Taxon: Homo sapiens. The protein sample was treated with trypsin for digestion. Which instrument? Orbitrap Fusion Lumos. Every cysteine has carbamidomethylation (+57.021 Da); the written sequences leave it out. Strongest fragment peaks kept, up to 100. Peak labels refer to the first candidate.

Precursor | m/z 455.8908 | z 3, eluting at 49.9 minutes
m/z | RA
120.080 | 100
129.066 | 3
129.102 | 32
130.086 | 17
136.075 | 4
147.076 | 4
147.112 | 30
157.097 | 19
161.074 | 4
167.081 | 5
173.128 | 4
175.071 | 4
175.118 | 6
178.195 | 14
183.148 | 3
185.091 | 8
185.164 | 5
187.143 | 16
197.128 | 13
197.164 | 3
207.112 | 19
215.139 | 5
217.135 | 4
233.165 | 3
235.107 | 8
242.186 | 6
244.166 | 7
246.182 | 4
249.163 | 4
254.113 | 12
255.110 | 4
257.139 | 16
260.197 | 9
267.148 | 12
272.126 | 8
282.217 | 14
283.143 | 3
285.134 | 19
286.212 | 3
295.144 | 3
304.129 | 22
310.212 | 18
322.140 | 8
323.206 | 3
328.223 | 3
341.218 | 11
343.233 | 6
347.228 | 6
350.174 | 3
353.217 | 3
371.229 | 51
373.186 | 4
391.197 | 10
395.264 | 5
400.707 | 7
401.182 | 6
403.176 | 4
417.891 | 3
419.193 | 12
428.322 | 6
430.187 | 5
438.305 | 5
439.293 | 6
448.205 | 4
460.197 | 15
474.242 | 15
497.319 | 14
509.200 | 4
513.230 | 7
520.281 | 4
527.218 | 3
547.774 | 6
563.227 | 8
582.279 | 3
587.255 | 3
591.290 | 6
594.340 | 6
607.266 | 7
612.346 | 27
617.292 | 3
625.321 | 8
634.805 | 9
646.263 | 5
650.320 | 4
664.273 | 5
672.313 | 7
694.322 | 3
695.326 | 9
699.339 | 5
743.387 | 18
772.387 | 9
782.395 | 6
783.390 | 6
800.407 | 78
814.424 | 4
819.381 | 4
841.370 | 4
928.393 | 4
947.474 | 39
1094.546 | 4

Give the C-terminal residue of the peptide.
K, that is, lysine.

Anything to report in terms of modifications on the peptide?
No, nothing to report.

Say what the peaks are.
F immonium 120.080, y1-H2O 129.102, y1-NH3 130.086, internal-SS-CO 147.076, y1 147.112, a2 157.097, b2-H2O 167.081, internal-SS 175.071, b2 185.091, internal-SF-CO 207.112, internal-SF 235.107, y2 244.166, y4++ 249.163, b3-H2O 254.113, internal-FF-CO 267.148, b3 272.126, internal-FF 295.144, internal-SSF-H2O 304.129, internal-SSF 322.140, y3-H2O 323.206, y3 341.218, a4 391.197, y7++ 400.707, b4-H2O 401.182, internal-MDR 403.176, b4 419.193, internal-GMDR 460.197, y8++ 474.242, y4 497.319, b9++ 513.230, y9++ 547.774, y10++ 591.290, y5-H2O 594.340, y5 612.346, y11++ 634.805, y6 743.387, y7-H2O 782.395, y7 800.407, y8 947.474, y9 1094.546

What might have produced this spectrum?
PSSFFGMDRPPK
Posterior probability: 99%

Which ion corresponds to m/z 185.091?
m/z 185.091: b2, the first 2 residues (PS), charge 1+.